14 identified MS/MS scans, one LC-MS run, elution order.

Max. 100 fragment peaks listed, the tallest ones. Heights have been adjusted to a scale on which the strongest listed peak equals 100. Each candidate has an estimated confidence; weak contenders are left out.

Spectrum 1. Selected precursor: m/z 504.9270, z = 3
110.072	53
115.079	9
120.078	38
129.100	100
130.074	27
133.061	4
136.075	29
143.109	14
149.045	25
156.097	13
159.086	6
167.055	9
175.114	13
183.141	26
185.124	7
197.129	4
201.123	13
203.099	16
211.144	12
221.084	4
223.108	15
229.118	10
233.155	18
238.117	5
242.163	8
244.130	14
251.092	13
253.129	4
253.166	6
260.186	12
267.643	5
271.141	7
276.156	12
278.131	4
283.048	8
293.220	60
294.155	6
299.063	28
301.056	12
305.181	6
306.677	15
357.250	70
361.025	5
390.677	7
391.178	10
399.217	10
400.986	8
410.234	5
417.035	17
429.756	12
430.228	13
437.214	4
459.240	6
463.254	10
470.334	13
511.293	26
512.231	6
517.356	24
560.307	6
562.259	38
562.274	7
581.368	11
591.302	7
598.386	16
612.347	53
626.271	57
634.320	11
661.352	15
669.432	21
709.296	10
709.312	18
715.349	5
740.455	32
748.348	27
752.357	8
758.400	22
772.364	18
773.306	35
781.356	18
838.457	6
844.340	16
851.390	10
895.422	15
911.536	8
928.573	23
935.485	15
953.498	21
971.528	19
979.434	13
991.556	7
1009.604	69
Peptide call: GVHAM[Oxidation]GGM[Oxidation]AAQIPIK
Estimated confidence: near certain, 99%
Monoisotopic mass: 1511.7589 Da | Observed mass: 1511.759 Da
Peak identities:
110.072 H immonium
271.141 internal AAQ
294.155 b3
357.250 y3
470.334 y4
512.231 b5
562.274 b7-CH4SO
581.368 y5-NH3
598.386 y5
626.271 b7
669.432 y6
709.312 b8-CH4SO
740.455 y7
773.306 b8
844.340 b9
979.434 b11-CH4SO

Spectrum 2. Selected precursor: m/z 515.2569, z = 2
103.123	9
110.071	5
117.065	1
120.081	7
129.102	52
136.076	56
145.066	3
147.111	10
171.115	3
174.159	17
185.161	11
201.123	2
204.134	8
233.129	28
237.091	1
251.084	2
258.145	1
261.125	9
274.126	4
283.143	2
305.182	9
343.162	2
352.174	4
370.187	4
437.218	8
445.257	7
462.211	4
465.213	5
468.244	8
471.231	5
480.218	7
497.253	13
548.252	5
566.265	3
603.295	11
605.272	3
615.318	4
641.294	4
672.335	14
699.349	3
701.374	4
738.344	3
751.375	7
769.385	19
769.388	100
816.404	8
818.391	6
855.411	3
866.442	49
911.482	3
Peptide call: YPPGFYTGK
Estimated confidence: near certain, 99%
Monoisotopic mass: 1028.4967 Da | Observed mass: 1028.499 Da
Peak identities:
120.081 F immonium
129.102 y1-H2O
136.076 Y immonium
147.111 y1
204.134 y2
233.129 a2
261.125 b2
305.182 y3
465.213 internal PGFY
468.244 y4
566.265 internal PGFYT
615.318 y5
672.335 y6
751.375 y7-H2O
769.388 y7
866.442 y8

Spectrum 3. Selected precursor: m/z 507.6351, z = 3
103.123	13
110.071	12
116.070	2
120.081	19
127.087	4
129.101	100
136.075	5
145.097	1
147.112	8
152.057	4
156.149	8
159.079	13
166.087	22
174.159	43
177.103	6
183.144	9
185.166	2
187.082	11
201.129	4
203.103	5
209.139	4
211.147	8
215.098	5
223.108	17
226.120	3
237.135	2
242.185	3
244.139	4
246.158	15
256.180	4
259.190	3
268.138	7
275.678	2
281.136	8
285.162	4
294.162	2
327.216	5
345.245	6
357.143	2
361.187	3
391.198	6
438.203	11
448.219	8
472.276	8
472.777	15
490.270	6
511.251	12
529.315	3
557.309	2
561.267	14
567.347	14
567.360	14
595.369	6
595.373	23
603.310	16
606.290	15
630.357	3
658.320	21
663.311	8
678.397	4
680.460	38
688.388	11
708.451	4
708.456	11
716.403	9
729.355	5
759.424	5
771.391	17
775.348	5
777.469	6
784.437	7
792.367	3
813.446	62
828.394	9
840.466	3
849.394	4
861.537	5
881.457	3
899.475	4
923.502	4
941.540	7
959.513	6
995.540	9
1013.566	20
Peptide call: KRPNVIPIIEDAR
Estimated confidence: very likely, 90%
Monoisotopic mass: 1519.8835 Da | Observed mass: 1519.883 Da
Peak identities:
246.158 y2
361.187 y3
595.369 b5
603.310 y5
680.460 a6
688.388 y12-NH3++
708.451 b6
716.403 y6
813.446 y7

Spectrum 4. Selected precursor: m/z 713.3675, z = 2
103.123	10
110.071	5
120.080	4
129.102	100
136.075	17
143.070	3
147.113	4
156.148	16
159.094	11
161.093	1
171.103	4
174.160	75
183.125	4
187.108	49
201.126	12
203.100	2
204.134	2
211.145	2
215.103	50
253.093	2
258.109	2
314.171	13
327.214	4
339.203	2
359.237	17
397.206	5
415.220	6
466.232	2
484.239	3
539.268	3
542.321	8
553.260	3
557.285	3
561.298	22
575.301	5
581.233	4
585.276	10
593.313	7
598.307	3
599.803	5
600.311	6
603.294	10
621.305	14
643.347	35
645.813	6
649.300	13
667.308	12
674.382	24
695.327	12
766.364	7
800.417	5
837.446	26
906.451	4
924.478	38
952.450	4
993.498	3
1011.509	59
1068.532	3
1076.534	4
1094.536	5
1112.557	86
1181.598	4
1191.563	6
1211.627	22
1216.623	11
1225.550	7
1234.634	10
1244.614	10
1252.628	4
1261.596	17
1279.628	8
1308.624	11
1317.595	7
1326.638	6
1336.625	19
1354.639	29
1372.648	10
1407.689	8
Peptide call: DVVTSSYISDALR
Estimated confidence: near certain, 99%
Monoisotopic mass: 1424.7147 Da | Observed mass: 1424.720 Da
Peak identities:
136.075 Y immonium
187.108 a2
215.103 b2
314.171 b3
359.237 y3
397.206 b4-H2O
415.220 b4
484.239 b5-H2O
561.298 y5
674.382 y6
837.446 y7
924.478 y8
993.498 y9-H2O
1011.509 y9
1112.557 y10
1211.627 y11

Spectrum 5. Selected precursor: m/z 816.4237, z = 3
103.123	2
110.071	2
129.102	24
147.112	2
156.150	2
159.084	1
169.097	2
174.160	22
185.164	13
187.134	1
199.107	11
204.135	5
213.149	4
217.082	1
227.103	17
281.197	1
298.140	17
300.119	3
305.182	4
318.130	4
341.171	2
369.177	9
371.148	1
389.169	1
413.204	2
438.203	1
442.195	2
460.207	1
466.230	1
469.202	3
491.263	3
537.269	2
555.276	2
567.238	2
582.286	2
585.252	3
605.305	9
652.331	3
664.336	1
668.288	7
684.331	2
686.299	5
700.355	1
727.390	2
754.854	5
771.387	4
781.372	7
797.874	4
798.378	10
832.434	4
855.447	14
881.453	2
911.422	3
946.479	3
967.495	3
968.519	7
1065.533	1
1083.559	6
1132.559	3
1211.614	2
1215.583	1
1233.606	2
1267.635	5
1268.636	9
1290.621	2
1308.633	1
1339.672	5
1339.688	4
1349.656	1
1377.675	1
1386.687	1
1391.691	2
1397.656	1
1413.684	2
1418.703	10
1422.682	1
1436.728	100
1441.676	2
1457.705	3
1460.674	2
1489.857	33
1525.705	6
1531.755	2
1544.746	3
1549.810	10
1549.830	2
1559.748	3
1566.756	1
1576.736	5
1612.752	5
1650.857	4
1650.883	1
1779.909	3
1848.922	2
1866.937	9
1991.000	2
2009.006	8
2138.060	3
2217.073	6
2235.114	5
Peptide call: VLPEAASETLPAGQDIHINWTGK
Estimated confidence: near certain, 99%
Monoisotopic mass: 2446.2492 Da | Observed mass: 2446.249 Da
Peak identities:
110.071 H immonium
129.102 y1-H2O
147.112 y1
169.097 internal PA
185.164 a2
199.107 internal PE-CO
204.135 y2
217.082 internal SE
227.103 internal PE
298.140 internal PEA
300.119 internal SET-H2O
305.182 y3
318.130 internal SET
369.177 internal PEAA
389.169 internal ASET
469.202 internal PAGQD
491.263 y4
582.286 internal PAGQDI
585.252 internal PEAASE
605.305 y5
855.447 y7
881.453 y16-H2O++
1083.559 y9
1211.614 y10
1268.636 y11
1339.672 y12
1418.703 y13-H2O
1436.728 y13
1549.810 y14
1650.857 y15
1779.909 y16
1848.922 y17-H2O
1866.937 y17
1991.000 y19-H2O
2009.006 y19
2138.060 y20
2217.073 y21-H2O
2235.114 y21

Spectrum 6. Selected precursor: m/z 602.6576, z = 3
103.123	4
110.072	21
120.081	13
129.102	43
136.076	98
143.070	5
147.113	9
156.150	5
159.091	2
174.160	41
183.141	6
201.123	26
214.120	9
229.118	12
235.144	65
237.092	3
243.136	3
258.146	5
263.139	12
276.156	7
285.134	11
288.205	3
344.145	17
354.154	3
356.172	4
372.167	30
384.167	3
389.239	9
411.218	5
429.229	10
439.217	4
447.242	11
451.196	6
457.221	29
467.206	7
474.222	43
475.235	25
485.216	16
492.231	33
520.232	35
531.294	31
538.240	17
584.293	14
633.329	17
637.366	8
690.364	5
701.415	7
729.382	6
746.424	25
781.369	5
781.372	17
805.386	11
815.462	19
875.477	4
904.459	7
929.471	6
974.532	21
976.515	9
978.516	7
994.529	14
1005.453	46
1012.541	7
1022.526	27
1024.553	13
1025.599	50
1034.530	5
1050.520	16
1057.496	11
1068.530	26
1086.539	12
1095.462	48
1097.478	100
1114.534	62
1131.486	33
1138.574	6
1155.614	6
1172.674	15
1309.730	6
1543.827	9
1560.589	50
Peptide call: YVYAHFPINVNVIEK
Estimated confidence: near certain, 98%
Monoisotopic mass: 1804.9512 Da | Observed mass: 1804.951 Da
Peak identities:
110.072 H immonium
120.081 F immonium
129.102 y1-H2O
136.076 Y immonium
147.113 y1
235.144 a2
258.146 y2-H2O
263.139 b2
276.156 y2
356.172 internal AHF
372.167 internal YAH
389.239 y3
637.366 internal PINVNV
701.415 y6
781.369 b6
815.462 y7
1025.599 y9
1172.674 y10
1309.730 y11
1543.827 y13

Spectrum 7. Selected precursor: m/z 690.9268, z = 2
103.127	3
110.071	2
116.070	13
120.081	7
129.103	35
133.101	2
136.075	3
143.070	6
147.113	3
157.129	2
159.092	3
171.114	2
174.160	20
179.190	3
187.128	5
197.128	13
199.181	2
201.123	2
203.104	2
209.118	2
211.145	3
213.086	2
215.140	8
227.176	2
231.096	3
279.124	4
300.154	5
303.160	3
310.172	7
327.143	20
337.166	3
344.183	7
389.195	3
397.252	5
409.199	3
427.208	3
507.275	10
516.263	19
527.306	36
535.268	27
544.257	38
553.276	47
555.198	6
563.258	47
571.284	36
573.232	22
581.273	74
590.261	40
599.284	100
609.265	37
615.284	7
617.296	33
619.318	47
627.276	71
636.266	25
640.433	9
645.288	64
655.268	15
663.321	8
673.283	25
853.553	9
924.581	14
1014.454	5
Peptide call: LTEIANVIPVIAK
Estimated confidence: very likely, 90%
Monoisotopic mass: 1379.8388 Da | Observed mass: 1379.839 Da
Peak identities:
129.103 y1-H2O
147.113 y1
197.128 b2-H2O
201.123 y2-NH3
215.140 b2
344.183 b3
853.553 y8

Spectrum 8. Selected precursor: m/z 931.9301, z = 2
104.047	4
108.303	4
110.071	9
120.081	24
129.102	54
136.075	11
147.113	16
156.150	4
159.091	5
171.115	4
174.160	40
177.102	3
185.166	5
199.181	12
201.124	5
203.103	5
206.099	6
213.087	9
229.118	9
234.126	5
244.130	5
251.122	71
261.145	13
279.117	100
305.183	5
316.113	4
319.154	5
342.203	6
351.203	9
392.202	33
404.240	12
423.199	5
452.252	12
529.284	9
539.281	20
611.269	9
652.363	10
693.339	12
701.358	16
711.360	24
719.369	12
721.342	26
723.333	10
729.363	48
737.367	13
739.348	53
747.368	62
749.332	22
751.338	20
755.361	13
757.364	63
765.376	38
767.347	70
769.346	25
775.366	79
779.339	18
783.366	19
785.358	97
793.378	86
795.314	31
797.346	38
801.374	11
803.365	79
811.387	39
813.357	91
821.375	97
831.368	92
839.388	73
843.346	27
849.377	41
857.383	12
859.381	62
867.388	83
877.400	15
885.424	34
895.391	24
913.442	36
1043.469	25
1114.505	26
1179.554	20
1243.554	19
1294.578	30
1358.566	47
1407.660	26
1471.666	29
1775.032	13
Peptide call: MFILDEADEM[Oxidation]LSTGFK
Estimated confidence: near certain, 99%
Monoisotopic mass: 1861.8478 Da | Observed mass: 1861.846 Da
Peak identities:
120.081 F immonium
129.102 y1-H2O
147.113 y1
251.122 a2
279.117 b2
351.203 y3
392.202 b3
452.252 y4
539.281 y5
652.363 y6
1043.469 y9
1114.505 y10
1179.554 y11-CH4SO
1243.554 y11
1294.578 y12-CH4SO
1358.566 y12
1407.660 y13-CH4SO
1471.666 y13

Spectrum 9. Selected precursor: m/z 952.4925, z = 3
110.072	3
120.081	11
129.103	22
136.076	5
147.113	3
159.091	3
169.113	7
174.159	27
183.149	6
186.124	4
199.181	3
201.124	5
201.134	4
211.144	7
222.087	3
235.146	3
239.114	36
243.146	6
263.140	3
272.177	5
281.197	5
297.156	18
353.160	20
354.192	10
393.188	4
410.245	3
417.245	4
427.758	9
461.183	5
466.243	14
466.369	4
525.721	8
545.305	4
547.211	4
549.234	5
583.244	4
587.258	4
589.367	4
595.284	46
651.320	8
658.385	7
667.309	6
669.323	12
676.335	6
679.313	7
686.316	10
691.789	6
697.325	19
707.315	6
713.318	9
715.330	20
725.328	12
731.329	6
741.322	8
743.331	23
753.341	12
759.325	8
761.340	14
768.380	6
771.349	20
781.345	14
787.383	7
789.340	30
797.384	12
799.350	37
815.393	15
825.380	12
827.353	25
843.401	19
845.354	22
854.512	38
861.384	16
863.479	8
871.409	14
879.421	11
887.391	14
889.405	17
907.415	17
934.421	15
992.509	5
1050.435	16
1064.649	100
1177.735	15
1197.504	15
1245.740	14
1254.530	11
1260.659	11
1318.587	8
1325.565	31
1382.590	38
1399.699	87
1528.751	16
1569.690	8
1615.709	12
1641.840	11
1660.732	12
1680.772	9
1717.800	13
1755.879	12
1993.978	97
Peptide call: [Acetyl]-M[Oxidation]DRPQSNYFGAGPAQLPLPVLQQAAK
Estimated confidence: near certain, 99%
Monoisotopic mass: 2854.4436 Da | Observed mass: 2854.456 Da
Peak identities:
120.081 F immonium
129.103 y1-H2O
136.076 Y immonium
147.113 y1
201.124 y2-NH3
222.087 b3-H2O++
297.156 internal PAQ
417.245 y4
427.758 y8++
461.183 b3
525.721 b8++
545.305 y5
589.367 y11++
658.385 y6
691.789 b12++
854.512 y8
1050.435 b8
1064.649 y10
1177.735 y11
1197.504 b9
1254.530 b10
1318.587 b12-CH4SO
1325.565 b11
1382.590 b12
1660.732 b15-H2O

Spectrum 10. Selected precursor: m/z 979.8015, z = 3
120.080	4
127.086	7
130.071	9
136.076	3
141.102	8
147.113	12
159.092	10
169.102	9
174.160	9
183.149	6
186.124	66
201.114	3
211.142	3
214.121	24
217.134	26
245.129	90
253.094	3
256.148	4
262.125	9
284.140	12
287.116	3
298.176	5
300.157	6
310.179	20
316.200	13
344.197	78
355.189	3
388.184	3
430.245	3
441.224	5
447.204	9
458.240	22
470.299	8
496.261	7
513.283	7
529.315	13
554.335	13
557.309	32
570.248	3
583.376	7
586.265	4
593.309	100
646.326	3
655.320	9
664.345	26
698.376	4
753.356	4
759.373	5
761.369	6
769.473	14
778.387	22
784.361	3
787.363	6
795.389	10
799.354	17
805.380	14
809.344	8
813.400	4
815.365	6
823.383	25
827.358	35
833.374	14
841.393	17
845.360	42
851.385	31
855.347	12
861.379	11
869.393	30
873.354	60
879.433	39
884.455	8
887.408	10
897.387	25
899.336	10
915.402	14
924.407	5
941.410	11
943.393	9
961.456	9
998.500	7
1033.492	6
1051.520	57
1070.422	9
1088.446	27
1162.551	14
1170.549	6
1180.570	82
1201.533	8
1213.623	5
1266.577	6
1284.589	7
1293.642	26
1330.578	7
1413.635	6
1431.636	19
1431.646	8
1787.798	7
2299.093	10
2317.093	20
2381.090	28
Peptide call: NVPFVPISGWNGDNM[Oxidation]IEATTNAPWYK
Estimated confidence: near certain, 98%
Monoisotopic mass: 2936.3803 Da | Observed mass: 2936.383 Da
Peak identities:
120.080 F immonium
136.076 Y immonium
147.113 y1
159.092 W immonium
186.124 a2
214.121 b2
298.176 internal PIS
310.179 y2
344.197 internal VPF
388.184 internal ATTN
430.245 a4
447.204 internal PWY
458.240 b4
496.261 y3
529.315 a5
554.335 internal PFVPI
557.309 b5
593.309 y4
655.320 internal PISGWN
664.345 y5
761.369 y6-NH3
778.387 y6
879.433 y7
1051.520 y9
1162.551 y10-H2O
1180.570 y10
1293.642 y11
2317.093 y21-CH4SO
2381.090 y21

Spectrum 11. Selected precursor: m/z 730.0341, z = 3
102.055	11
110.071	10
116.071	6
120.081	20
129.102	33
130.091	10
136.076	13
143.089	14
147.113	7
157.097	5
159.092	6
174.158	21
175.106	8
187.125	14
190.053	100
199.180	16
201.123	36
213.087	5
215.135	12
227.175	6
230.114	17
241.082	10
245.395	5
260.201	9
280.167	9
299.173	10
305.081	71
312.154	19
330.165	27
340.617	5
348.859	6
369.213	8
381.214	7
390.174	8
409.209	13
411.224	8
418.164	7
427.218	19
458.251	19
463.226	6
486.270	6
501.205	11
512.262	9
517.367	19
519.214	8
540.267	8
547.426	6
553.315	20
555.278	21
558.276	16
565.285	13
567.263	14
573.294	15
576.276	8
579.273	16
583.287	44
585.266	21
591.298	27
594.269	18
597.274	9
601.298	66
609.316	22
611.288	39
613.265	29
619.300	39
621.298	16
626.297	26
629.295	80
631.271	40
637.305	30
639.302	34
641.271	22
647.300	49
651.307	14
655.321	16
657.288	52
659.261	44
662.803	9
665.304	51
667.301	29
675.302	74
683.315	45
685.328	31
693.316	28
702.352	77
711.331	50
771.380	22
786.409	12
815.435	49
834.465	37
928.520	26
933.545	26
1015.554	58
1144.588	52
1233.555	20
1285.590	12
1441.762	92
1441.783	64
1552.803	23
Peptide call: [Acetyl]-M[Oxidation]DLTVEPSLESLITSTTHR
Estimated confidence: near certain, 99%
Monoisotopic mass: 2187.0729 Da | Observed mass: 2187.080 Da
Peak identities:
102.055 E immonium
110.071 H immonium
190.053 b1
241.082 b2-CH4SO
305.081 b2
312.154 internal DLT-H2O
330.165 internal DLT
418.164 b3
427.218 internal TVEP
501.205 b4-H2O
519.214 b4
601.298 y5
685.328 y6-NH3
702.352 y6
815.435 y7
928.520 y8
1015.554 y9
1144.588 y10
1441.762 y13
1552.803 y14-H2O

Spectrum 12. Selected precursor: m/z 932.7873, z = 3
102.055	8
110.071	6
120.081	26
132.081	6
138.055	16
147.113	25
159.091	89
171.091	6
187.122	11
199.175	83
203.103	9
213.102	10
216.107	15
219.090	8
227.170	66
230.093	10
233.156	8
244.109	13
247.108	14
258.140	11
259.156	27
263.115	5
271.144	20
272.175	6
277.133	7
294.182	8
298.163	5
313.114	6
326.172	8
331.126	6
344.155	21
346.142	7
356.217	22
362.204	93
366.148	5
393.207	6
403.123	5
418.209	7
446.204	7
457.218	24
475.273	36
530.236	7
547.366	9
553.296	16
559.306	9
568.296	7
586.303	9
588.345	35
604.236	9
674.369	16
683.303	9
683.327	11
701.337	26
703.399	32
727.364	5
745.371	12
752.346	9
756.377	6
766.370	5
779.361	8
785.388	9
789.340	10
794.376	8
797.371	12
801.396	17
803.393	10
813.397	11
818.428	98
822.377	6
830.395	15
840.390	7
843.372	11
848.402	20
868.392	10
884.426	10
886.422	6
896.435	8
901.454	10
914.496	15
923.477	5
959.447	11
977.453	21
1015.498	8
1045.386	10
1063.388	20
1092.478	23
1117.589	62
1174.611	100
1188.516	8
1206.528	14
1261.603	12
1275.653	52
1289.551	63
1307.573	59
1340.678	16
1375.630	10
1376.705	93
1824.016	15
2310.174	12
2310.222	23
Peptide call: LLETEDFEDNTITTGWLDDLISQK
Estimated confidence: near certain, 99%
Monoisotopic mass: 2795.3389 Da | Observed mass: 2795.340 Da
Peak identities:
102.055 E immonium
120.081 F immonium
147.113 y1
159.091 W immonium
203.103 internal TT
244.109 internal GW
258.140 y2-NH3
313.114 internal DNT-H2O
331.126 internal DNT
356.217 b3
362.204 y3
446.204 internal TTGW
559.306 y9++
568.296 b5-H2O
586.303 b5
683.327 b6-H2O
701.337 b6
703.399 y6
801.396 y7-NH3
818.428 y7
830.395 b7-H2O
848.402 b7
901.454 y16-H2O++
914.496 y8-NH3
959.447 b8-H2O
977.453 b8
1092.478 b9
1117.589 y9
1174.611 y10
1188.516 b10-H2O
1206.528 b10
1275.653 y11
1289.551 b11-H2O
1307.573 b11
1376.705 y12

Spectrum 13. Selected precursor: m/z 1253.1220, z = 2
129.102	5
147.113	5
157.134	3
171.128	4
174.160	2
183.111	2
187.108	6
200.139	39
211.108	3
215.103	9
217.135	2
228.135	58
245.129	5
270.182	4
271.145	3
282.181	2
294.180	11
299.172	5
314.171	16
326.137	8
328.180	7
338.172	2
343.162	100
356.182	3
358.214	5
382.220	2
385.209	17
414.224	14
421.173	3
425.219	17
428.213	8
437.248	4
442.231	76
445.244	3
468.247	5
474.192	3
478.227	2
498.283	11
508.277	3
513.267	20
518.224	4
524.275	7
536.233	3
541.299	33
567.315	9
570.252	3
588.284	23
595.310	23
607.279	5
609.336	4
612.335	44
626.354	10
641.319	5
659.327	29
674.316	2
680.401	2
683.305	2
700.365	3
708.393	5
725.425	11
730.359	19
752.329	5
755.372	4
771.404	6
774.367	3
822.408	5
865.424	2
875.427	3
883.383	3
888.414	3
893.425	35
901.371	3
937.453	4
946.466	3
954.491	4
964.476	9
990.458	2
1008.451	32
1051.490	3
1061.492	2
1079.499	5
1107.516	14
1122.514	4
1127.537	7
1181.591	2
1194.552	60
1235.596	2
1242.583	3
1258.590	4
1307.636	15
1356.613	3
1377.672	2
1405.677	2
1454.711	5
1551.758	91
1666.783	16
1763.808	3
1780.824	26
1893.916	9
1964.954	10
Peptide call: NIDVVAINDPFISVDYAAYMFK
Estimated confidence: near certain, 99%
Monoisotopic mass: 2504.2297 Da | Observed mass: 2504.229 Da
Peak identities:
129.102 y1-H2O
147.113 y1
187.108 internal SV
200.139 a2
211.108 b2-NH3
215.103 internal DV
217.135 internal PF-CO
228.135 b2
245.129 internal PF
270.182 internal VVA
294.180 y2
299.172 internal AIN
314.171 internal DVV
326.137 b3-NH3
343.162 b3
358.214 internal PFI
385.209 internal DVVA
421.173 internal DYAA
425.219 y3
442.231 b4
445.244 internal PFIS
524.275 b5-NH3
541.299 b5
588.284 y4
595.310 b6-NH3
612.335 b6
659.327 y5
708.393 b7-NH3
725.425 b7
730.359 y6
893.425 y7
954.491 b9
1008.451 y8
1107.516 y9
1181.591 b11-NH3
1194.552 y10
1307.636 y11
1454.711 y12
1551.758 y13
1666.783 y14
1763.808 y15-NH3
1780.824 y15
1893.916 y16
1964.954 y17

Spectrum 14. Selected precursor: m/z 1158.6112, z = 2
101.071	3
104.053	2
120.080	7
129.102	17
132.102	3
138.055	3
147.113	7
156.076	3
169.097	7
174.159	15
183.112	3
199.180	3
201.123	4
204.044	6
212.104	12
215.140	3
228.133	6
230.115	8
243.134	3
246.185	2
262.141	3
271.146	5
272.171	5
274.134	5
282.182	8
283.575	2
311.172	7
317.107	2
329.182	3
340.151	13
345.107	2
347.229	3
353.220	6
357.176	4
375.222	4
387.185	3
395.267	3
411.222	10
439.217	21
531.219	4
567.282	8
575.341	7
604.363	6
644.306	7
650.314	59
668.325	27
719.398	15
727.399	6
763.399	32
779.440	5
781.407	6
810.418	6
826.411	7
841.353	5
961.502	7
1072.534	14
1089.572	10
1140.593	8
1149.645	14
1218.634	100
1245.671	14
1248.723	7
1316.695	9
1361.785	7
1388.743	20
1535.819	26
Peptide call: [Gln->pyro-Glu]-QVEVQTIFGLPGDFNLSLLDK
Estimated confidence: near certain, 99%
Monoisotopic mass: 2315.2049 Da | Observed mass: 2315.208 Da
Peak identities:
101.071 Q immonium
120.080 F immonium
129.102 y1-H2O
147.113 y1
183.112 a2
201.123 internal LS
212.104 internal QT-H2O
215.140 internal TI
228.133 internal VQ
230.115 internal QT
262.141 y2
311.172 internal VQT-H2O
329.182 internal VQT
340.151 b3
357.176 internal EVQ
375.222 y3
411.222 a4
439.217 b4
531.219 internal PGDFN
567.282 b5
575.341 y5
644.306 internal PGDFNL
650.314 b6-H2O
668.325 b6
763.399 b7-H2O
781.407 b7
1218.634 y11
1388.743 y13
1535.819 y14

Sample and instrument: Protease: trypsin.